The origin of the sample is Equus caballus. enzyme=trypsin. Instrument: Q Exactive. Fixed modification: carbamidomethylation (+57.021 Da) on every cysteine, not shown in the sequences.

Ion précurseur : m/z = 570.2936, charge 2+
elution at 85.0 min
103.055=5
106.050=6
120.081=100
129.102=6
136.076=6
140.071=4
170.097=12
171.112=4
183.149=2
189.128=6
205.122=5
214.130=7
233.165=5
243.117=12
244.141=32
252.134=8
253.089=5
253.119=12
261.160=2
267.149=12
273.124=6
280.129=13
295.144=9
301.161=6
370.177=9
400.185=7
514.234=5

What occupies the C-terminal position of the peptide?
S, that is, serine.

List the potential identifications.
IGNDLLNFFS (near certain, 98%)

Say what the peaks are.
106.050: y1; 120.081: imm F; 171.112: b2; 253.119: y2; 267.149: b3-H2O; 295.144: int FF; 400.185: b4; 514.234: y4

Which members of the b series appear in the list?
b2 and b4.